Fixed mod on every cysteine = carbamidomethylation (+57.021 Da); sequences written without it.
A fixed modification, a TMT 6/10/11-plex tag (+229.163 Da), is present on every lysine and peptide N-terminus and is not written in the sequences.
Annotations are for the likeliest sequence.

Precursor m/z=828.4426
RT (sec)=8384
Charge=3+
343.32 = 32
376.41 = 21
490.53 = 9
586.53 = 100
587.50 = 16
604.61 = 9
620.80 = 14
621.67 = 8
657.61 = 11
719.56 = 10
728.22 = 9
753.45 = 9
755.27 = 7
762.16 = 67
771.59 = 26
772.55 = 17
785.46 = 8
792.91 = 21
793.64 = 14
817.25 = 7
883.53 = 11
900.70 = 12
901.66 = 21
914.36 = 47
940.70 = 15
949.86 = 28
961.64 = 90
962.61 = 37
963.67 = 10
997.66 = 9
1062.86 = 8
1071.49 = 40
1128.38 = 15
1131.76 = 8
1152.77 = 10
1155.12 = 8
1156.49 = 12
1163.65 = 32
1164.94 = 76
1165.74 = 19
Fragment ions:
343.32  b1
376.41  y1
490.53  b2
586.53  y3
604.61  b3
657.61  y4
762.16  y12^2+
771.59  y5
883.53  y15^2+
900.70  y6
914.36  b15^2+
940.70  y16^2+ or b16-H2O^2+
949.86  b16^2+
961.64  b7
962.61  b7 iso1
997.66  y17^2+
1062.86  y18-NH3^2+
1071.49  y18^2+
1152.77  y8
Top hit: IFNNGADLSGITEENAPLK plus a sodium ion in place of a proton (+21.982 Da), site not determined
Confidence in the match: good, 90%
Precursor neutral mass: 2482.306 Da

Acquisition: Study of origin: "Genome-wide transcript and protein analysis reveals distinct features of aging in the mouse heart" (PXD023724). The sample was prepared from Mus musculus. Sample conditions: strain: Diversity Outbred; material: heart; mixed in run: 10 mice of ages 6, 12 and 18 months, both sexes. The protease here was trypsin. Instrument = Orbitrap Fusion; fragmentation = CID. Fragment m/z values are accurate only to about 0.5.